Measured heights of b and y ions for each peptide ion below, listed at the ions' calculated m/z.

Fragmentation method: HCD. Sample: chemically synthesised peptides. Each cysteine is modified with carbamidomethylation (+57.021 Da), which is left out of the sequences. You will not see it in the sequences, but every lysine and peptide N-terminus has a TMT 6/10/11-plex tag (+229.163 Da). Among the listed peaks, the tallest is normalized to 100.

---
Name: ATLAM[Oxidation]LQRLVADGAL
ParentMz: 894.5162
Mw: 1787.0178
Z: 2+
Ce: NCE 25
mass: [301.207, 402.255, 446.225, 515.339, 565.831, 586.376, 622.373, 671.908, 707.426, 764.940, 793.450, 814.478, 828.969, 846.496, 942.537, 974.554, 1055.621, 1202.656, 1273.693, 1342.808, 1487.825]
h: [6.0, 3.0, 4.0, 4.0, 2.0, 3.0, 2.0, 14.0, 12.0, 100.0, 10.0, 2.0, 42.0, 2.0, 2.0, 1.0, 1.0, 1.0, 2.0, 2.0, 1.0]
annotation: ["b1+", "b2+", "y5+", "b3+", "b8++", "b4+", "b9++", "b10++", "b11++", "b12++", "b13++", "y8+", "b14++", "b6+", "y9+", "b7+", "y10+", "y11+", "y12+", "b10+", "y14+"]

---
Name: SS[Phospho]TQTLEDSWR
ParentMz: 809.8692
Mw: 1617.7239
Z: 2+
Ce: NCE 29
mass: [175.119, 317.202, 361.198, 448.230, 484.201, 563.257, 692.300, 713.307, 805.384, 814.355, 906.432, 1034.490, 1056.481, 1135.538, 1171.508]
h: [40.0, 22.0, 8.0, 100.0, 11.0, 22.0, 7.0, 6.0, 8.0, 3.0, 11.0, 5.0, 12.0, 23.0, 15.0]
annotation: ["y1+", "b1+", "y2+", "y3+", "b2+", "y4+", "y5+", "b4+", "y6+", "b5+", "y7+", "y8+", "b7+", "y9+", "b8+"]

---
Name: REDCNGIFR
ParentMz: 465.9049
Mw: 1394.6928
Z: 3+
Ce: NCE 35
mass: [175.119, 193.639, 258.161, 315.674, 322.187, 395.689, 435.271, 452.711, 481.222, 492.293, 537.764, 606.336, 611.298, 630.341, 766.366, 881.393, 961.436]
h: [100.0, 6.0, 9.0, 61.0, 28.0, 4.0, 12.0, 7.0, 41.0, 23.0, 18.0, 10.0, 9.0, 10.0, 23.0, 4.0, 10.0]
annotation: ["y1+", "b1++", "b2++", "b3++", "y2+", "b4++", "y3+", "b5++", "b6++", "y4+", "b7++", "y5+", "b8++", "b3+", "y6+", "y7+", "b6+"]